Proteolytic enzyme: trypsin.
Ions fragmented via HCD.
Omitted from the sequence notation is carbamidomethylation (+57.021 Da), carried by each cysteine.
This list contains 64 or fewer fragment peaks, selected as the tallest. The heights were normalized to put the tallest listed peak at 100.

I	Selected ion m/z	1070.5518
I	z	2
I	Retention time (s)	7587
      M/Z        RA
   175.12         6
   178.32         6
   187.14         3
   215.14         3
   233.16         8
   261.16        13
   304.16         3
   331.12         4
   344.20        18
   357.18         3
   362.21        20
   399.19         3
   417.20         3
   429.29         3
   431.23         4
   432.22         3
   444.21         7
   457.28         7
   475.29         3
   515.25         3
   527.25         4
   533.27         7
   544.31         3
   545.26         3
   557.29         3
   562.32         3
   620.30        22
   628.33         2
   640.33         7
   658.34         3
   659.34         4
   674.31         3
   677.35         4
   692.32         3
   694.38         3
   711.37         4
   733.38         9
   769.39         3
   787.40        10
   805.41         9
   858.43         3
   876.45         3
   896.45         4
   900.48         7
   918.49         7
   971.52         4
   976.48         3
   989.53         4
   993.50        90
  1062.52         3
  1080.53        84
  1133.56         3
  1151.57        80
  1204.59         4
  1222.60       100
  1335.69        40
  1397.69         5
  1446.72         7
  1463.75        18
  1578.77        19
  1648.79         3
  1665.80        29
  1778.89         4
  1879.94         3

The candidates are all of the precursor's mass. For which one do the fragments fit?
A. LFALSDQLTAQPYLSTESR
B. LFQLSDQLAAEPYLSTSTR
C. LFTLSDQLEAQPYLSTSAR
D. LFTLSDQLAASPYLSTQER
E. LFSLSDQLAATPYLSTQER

Option D, LFTLSDQLAASPYLSTQER.

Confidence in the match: confident, 99%
Ion assignments: y1 (175.12); y2 (304.16); y3 (432.22); y4 (533.27); y5 (620.30); y6 (733.38); y7 (896.45); y8 (993.50); y9 (1080.53); y10 (1151.57); y11 (1222.60); y12 (1335.69); y13 (1463.75); y14 (1578.77); y15 (1665.80); y16 (1778.89); y17 (1879.94); b2 (261.16); b3 (362.21); b4 (475.29); b5 (562.32); b6 (677.35); b7 (805.41); b8 (918.49); b9 (989.53); y8-NH3 (976.48); y9-H2O (1062.52); y10-H2O (1133.56); y11-H2O (1204.59); y13-NH3 (1446.72); y15-NH3 (1648.79); b3-H2O (344.20); b4-H2O (457.28); b5-H2O (544.31); b6-H2O (659.34); b7-H2O (787.40); b8-H2O (900.48); b9-H2O (971.52); a2 (233.16); TL-CO internal (187.14); TL internal (215.14); SDQ internal (331.12); DQL internal (357.18); TLSD internal (417.20); LSDQ internal (444.21)